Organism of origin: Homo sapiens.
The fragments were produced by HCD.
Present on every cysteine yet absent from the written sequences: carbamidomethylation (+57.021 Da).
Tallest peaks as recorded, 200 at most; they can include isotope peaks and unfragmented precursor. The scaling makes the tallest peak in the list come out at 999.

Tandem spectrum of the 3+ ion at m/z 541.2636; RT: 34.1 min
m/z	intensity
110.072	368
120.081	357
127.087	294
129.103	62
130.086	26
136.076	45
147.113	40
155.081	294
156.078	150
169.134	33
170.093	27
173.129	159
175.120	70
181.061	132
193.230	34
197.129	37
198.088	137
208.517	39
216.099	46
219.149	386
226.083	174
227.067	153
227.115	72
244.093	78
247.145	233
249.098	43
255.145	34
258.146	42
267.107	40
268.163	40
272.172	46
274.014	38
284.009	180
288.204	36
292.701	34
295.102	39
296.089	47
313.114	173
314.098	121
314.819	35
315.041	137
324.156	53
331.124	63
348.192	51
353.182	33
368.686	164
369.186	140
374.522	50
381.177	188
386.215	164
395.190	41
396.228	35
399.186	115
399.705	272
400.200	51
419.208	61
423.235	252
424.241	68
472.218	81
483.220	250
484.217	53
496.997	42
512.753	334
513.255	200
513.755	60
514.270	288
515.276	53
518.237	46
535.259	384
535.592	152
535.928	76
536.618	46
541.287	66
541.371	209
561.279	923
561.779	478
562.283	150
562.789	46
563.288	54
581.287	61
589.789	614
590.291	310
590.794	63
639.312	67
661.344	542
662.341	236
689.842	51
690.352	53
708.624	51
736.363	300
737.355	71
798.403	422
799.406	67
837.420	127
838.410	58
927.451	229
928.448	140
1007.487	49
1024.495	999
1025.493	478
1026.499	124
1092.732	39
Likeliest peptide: QDSLGPPEHFQGGPR (very high)
Neutral mass: 1620.769 Da | Order not shown by the fragments: Q1-D2
Matched peaks: 110.072 imm(H) | 120.081 imm(F) | 127.087 GP-CO internal | 155.081 GP internal | 175.120 y1 | 216.099 a2 | 226.083 b2-H2O | 227.067 b2-NH3 | 244.093 b2 | 249.098 EH-H2O internal | 255.145 y2-NH3 | 258.146 SLG internal | 267.107 EH internal | 272.172 y2 | 313.114 b3-H2O | 314.098 b3-NH3 | 324.156 PPE internal | 331.124 b3 | 381.177 GPPE internal | 386.215 y4 | 399.705 y7++ | 472.218 b9-H2O++ | 483.220 b5-H2O | 512.753 y9++ | 513.255 y9++ isotope | 513.755 y9++ 2nd isotope | 514.270 y5 | 515.276 y5 isotope | 535.259 precursor-H2O+++ | 535.592 precursor-H2O+++ isotope | 535.928 precursor-H2O+++ 2nd isotope | 561.279 y10++ | 561.779 y10++ isotope | 562.283 y10++ 2nd isotope | 562.789 y10++ 3rd isotope | 589.789 y11++ | 590.291 y11++ isotope | 590.794 y11++ 2nd isotope | 661.344 y6 | 662.341 y6 isotope | 689.842 y13++ | 798.403 y7 | 799.406 y7 isotope | 927.451 y8 | 928.448 y8 isotope | 1024.495 y9 | 1025.493 y9 isotope | 1026.499 y9 2nd isotope